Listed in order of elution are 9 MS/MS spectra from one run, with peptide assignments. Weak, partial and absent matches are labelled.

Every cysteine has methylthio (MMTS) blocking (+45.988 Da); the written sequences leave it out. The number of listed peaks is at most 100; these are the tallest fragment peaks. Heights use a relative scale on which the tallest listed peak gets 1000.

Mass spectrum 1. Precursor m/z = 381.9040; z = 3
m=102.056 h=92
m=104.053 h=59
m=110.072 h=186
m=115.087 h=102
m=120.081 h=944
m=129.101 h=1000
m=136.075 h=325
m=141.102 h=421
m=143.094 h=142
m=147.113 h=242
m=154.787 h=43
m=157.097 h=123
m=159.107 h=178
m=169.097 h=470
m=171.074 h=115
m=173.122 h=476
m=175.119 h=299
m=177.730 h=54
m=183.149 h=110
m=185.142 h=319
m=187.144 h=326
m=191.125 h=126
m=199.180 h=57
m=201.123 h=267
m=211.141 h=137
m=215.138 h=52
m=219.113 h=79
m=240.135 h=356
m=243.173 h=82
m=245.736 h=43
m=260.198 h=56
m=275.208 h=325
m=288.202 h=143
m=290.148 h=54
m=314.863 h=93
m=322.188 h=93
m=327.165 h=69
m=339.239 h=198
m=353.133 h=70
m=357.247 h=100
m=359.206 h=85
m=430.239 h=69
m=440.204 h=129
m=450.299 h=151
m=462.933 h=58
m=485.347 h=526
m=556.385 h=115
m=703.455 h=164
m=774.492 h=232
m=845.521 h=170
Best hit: ISPAAFAPLKK via the M+1 peak
Chance of being right: 99%
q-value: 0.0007
Labelled peaks:
120.081	imm F
129.101	y1-H2O
147.113	y1
201.123	b2
240.135	PAA internal
243.173	y4^2
275.208	y2
290.148	AAF internal
314.863	y9^3
327.165	SPAA internal
339.239	PLK internal
485.347	y4
556.385	y5
703.455	y6
774.492	y7
845.521	y8

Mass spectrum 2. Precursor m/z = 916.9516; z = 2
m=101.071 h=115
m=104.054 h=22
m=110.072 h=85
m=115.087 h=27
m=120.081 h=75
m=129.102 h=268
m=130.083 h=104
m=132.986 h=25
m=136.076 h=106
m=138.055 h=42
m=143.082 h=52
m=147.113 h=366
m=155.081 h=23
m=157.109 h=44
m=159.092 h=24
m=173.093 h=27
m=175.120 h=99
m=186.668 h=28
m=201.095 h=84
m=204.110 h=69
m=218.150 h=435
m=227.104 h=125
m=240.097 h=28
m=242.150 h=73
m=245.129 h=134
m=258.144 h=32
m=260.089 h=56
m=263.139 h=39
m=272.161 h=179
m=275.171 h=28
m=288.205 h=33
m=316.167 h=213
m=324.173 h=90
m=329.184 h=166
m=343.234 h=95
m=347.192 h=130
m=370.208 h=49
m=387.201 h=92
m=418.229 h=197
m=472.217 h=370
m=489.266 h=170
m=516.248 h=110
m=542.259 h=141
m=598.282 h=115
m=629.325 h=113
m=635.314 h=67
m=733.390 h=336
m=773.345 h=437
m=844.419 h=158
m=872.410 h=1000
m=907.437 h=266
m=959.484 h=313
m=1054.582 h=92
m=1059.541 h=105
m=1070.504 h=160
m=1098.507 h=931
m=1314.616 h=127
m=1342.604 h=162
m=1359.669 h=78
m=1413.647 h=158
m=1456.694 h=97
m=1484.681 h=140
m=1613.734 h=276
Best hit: READATEVPEPFAAEAK via the M+2 peak
Chance of being right: 99%
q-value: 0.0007
Labelled peaks:
115.087	AA-CO internal
120.081	imm F
129.102	y1-H2O
143.082	AA internal
147.113	y1
155.081	AT-H2O internal
173.093	AT internal
218.150	y2
227.104	PE internal
245.129	PF internal
316.167	PFA internal
329.184	y3-H2O
347.192	y3
387.201	PFAA internal
418.229	y4
472.217	b4
489.266	y5
516.248	PFAAE internal
542.259	PEPFA internal
598.282	b11^2
733.390	y7
773.345	b7
844.419	y8-H2O
872.410	b8
907.437	p-NH3^2
959.484	y9
1070.504	a10
1098.507	b10
1342.604	b12
1359.669	y13
1413.647	b13
1456.694	y14-H2O
1484.681	b14
1613.734	b15

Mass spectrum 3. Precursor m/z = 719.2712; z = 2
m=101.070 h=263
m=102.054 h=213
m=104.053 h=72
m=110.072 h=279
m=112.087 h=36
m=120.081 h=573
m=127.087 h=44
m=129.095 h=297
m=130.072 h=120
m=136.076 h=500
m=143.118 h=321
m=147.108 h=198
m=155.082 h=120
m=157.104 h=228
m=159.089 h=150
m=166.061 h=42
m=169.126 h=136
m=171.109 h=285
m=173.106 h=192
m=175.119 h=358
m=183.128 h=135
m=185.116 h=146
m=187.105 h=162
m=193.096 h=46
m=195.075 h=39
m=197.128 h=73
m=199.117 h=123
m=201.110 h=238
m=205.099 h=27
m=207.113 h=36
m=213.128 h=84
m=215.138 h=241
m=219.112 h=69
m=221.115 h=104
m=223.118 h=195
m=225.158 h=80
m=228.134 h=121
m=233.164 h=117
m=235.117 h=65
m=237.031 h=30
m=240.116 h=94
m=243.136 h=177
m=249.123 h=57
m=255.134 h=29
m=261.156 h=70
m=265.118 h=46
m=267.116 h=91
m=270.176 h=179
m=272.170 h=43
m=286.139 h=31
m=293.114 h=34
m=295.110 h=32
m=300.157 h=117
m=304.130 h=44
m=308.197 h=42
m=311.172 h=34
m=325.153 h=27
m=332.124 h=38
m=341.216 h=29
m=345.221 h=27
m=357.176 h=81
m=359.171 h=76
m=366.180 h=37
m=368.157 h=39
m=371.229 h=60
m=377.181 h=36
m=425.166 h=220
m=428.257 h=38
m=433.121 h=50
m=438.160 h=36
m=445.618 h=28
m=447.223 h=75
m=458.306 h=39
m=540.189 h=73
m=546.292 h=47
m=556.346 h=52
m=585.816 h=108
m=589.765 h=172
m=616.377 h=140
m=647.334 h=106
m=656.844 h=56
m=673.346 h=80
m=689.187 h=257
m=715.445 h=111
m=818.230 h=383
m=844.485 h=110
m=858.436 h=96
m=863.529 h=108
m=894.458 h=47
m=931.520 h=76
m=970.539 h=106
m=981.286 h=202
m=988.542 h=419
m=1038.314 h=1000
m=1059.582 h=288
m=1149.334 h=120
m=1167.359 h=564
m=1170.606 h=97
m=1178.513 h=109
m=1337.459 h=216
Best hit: VGLEGYECDCTR via the M+1 peak
Chance of being right: 99%
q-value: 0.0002
Labelled peaks:
102.054	imm E
112.087	imm R-NH3
136.076	imm Y
175.119	y1
300.157	GLE internal
357.176	GLEG internal
425.166	y3
540.189	y4
689.187	y5
818.230	y6
981.286	y7
1038.314	y8
1167.359	y9
1337.459	y11

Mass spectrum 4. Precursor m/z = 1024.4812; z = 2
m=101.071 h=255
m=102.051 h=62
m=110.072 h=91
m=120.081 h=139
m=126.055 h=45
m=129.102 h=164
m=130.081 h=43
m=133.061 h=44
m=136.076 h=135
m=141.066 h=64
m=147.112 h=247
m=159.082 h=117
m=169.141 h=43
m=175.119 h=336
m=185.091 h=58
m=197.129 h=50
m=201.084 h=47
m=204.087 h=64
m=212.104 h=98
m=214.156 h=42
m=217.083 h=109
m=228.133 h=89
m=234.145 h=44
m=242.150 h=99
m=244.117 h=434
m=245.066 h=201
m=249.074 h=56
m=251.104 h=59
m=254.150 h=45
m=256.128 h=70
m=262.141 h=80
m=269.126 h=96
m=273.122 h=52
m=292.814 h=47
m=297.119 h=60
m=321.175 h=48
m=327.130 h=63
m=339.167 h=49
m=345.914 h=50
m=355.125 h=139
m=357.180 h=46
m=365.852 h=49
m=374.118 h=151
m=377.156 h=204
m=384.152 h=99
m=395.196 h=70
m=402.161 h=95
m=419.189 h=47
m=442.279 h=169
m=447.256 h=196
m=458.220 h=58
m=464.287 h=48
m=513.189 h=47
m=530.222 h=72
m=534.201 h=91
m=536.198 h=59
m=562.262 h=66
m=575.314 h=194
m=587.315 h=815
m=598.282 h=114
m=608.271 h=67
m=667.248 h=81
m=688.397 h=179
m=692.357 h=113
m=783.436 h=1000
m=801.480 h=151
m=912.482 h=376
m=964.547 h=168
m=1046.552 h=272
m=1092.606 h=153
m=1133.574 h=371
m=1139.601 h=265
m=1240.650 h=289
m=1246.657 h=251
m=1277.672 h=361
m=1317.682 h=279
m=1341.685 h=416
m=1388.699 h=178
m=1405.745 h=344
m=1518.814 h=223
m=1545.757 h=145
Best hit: DEEAGGFTTNLEPVPLSDR via the M+1 peak
Chance of being right: 90%
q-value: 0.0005
Labelled peaks:
120.081	imm F
175.119	y1
217.083	a2
273.122	y2-NH3
374.118	b3
587.315	y5
783.436	y7
912.482	y8
1139.601	y10
1240.650	y11
1341.685	y12

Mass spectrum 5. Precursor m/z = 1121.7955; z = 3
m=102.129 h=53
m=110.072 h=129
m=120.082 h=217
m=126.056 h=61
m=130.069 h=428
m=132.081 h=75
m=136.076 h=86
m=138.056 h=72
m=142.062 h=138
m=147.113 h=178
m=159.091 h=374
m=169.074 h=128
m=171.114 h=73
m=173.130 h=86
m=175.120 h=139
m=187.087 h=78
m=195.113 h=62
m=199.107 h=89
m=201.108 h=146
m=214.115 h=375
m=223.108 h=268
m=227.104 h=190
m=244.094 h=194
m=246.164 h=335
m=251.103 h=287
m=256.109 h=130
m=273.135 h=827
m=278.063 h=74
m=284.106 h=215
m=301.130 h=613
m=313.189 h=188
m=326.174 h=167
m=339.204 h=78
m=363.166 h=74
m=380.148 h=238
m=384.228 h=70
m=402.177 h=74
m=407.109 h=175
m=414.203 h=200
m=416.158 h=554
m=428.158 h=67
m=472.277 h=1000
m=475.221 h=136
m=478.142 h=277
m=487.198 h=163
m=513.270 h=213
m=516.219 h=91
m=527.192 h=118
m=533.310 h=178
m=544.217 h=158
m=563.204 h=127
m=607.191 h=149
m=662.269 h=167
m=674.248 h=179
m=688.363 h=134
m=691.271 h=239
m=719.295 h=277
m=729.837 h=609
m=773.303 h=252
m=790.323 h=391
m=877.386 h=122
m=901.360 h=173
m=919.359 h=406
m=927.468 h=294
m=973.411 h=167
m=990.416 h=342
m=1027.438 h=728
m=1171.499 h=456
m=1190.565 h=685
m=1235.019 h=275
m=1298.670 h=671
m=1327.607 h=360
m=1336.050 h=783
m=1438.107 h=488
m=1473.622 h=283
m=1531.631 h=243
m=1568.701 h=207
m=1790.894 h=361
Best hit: NWDAGFGGSGASSNPCSETYHGPYANSEPEVK via the M+2 peak
Chance of being right: 90%
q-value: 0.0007
Labelled peaks:
110.072	imm H
120.082	imm F
136.076	imm Y
147.113	y1
159.091	imm W
199.107	EP-CO internal
227.104	EP internal
244.094	DAG internal
273.135	a2
284.106	b2-NH3
301.130	b2
326.174	PEV internal
402.177	TYH internal
416.158	b3
472.277	y4
487.198	b4
516.219	a5
527.192	b5-NH3
544.217	b5
674.248	b6-NH3
688.363	y6
1027.438	y18^2
1171.499	y21^2
1190.565	y11
1336.050	y26^2
1438.107	y28^2
1473.622	y29^2

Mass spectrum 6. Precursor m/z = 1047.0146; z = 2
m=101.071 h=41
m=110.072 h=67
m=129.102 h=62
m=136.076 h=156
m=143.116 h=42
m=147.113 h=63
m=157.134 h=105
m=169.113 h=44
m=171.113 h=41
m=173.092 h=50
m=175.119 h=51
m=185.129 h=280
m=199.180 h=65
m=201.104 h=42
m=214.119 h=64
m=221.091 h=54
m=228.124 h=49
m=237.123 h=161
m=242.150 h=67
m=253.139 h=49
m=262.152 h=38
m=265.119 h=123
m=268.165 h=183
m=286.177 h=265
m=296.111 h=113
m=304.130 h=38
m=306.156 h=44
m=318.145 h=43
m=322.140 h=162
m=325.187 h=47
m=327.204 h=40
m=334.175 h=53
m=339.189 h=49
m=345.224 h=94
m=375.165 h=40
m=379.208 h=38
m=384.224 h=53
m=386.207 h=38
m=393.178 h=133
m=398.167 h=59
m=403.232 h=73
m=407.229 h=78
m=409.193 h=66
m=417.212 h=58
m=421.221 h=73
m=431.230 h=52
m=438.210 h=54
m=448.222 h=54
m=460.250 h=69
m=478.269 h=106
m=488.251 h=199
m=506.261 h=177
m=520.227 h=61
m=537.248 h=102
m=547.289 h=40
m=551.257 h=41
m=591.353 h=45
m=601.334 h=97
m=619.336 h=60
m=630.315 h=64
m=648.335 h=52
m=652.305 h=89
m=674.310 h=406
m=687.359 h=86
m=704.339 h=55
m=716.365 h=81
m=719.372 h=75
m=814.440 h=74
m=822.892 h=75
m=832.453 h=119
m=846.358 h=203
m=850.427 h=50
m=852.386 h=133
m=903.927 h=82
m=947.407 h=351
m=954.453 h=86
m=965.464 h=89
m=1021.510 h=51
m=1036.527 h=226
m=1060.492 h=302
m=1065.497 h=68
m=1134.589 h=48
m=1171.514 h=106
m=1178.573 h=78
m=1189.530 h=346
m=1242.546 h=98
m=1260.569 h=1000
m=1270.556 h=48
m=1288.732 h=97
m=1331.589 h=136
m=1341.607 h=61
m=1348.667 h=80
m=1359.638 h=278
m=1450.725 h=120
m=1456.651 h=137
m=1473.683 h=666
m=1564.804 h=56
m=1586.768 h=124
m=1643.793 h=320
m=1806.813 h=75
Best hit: LATYGINVAELTGDHQLCK via the M+1 peak
Chance of being right: 99%
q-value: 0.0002
Labelled peaks:
101.071	imm Q
110.072	imm H
129.102	y1-H2O
136.076	imm Y
143.116	GI-CO internal
147.113	y1
157.134	a2
171.113	GI internal
173.092	AT internal
185.129	b2
214.119	NV internal
221.091	YG internal
237.123	TY-CO internal
242.150	QL internal
265.119	TY internal
268.165	b3-H2O
286.177	b3
296.111	y2
304.130	TYG-H2O internal
322.140	TYG internal
327.204	INV internal
334.175	YGI internal
379.208	HQL internal
384.224	GINV internal
393.178	ATYG internal
409.193	y3
431.230	b4-H2O
448.222	YGIN internal
478.269	a5
488.251	b5-H2O
506.261	b5
520.227	y4-NH3
537.248	y4
601.334	b6-H2O
674.310	y5
716.365	b7-NH3
814.440	b8-H2O
832.453	b8
846.358	y7
903.927	y16^2
947.407	y8
954.453	y17^2
1060.492	y9
1171.514	y10-H2O
1189.530	y10
1260.569	y11
1359.638	y12
1456.651	y13-NH3
1473.683	y13
1586.768	y14
1643.793	y15

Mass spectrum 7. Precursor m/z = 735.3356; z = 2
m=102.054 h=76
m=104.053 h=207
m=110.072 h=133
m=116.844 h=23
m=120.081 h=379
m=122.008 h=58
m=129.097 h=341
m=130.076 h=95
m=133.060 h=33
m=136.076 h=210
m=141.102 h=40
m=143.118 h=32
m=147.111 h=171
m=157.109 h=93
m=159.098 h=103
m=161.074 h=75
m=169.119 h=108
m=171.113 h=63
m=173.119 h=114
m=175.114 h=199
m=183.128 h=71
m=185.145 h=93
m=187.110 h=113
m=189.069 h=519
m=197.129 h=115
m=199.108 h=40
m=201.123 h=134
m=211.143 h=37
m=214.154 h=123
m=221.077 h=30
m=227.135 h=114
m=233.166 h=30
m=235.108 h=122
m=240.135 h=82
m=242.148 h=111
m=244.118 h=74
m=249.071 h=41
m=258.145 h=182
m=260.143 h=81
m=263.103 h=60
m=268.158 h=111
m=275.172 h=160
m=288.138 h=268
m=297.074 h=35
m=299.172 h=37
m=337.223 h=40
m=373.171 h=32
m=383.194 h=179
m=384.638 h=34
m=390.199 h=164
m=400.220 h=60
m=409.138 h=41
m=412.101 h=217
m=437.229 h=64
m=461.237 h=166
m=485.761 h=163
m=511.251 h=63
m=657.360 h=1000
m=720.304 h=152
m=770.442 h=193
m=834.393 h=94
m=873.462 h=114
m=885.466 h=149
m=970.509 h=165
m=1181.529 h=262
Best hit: MGVCFDIPVADQK via the M+1 peak
Chance of being right: 99%
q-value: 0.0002
Labelled peaks:
104.053	imm M
120.081	imm F
143.118	VA-CO internal
147.111	y1
161.074	a2
171.113	VA internal
189.069	b2
197.129	PV internal
211.143	IP internal
221.077	VC-CO internal
235.108	FD-CO internal
249.071	VC internal
258.145	y2-NH3
260.143	a3
263.103	FD internal
275.172	y2
288.138	b3
297.074	CF internal
373.171	y3-NH3
383.194	PVAD internal
390.199	y3
412.101	CFD internal
461.237	y4
511.251	PVADQ internal
657.360	y6
770.442	y7
885.466	y8
1181.529	y10

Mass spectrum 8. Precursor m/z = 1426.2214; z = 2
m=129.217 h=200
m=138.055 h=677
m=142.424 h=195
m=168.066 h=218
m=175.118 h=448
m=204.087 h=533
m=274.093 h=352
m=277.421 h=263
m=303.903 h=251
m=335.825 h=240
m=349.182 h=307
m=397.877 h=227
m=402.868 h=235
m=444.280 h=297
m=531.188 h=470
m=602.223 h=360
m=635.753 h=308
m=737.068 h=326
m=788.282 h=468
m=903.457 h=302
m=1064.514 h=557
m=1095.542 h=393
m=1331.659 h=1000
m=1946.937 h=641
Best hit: VSGELFAQAPIDQYPGIAVETVTDSSR via the M+1 peak
Chance of being right: 60%
Labelled peaks:
175.118	y1
349.182	y3
903.457	b9
1064.514	y10
1331.659	y13

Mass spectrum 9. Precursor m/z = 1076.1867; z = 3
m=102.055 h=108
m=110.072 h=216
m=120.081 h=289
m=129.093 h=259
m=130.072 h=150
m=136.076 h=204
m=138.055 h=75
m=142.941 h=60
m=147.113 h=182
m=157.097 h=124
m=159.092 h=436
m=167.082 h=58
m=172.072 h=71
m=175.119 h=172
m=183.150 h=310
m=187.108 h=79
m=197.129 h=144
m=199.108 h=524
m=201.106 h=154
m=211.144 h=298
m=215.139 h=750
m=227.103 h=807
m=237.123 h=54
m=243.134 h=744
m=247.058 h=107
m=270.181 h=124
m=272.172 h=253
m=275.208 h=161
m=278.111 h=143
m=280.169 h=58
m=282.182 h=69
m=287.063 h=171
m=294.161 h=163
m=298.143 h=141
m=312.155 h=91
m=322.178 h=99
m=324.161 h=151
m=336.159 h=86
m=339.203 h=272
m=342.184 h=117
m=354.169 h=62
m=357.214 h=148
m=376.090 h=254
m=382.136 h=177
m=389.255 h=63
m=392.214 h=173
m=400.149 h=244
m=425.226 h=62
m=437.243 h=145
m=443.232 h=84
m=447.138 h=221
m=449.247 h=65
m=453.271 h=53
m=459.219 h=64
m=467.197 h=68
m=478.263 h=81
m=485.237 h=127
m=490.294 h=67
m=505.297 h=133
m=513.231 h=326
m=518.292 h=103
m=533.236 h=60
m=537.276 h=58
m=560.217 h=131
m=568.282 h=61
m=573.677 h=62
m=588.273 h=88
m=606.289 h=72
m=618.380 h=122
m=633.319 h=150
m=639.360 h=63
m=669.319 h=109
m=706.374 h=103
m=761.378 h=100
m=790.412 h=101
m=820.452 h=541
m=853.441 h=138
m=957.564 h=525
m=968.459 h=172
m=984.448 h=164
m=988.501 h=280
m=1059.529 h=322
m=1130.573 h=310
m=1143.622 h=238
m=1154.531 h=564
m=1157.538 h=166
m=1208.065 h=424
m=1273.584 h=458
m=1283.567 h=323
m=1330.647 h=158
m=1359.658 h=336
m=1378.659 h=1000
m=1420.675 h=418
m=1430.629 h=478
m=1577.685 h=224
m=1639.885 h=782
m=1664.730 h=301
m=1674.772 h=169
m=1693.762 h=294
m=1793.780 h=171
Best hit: ELPEPLMTYALYEEWTQAANIQDQDKK via the M+2 peak
Chance of being right: 99%
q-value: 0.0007
Labelled peaks:
102.055	a1
136.076	imm Y
147.113	y1
159.092	imm W
187.108	y3-NH3^2
215.139	a2
243.134	b2
275.208	y2
322.178	b3-H2O
342.184	PLM internal
443.232	PLMT internal
467.197	MTYA internal
518.292	y4
606.289	PLMTY internal
633.319	y5
761.378	y6
988.501	y8
1059.529	y9
1130.573	y10
1157.538	y19^2
1208.065	y20^2
1273.584	y21^2
1378.659	y23^2

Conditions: Taxon: Gallus gallus. The sample: strain: specific-pathogen-free White Leghorn; material: spleen; time: 4 days post-infection. Digestion of the proteins employed trypsin. Acquisition was done on Q Exactive.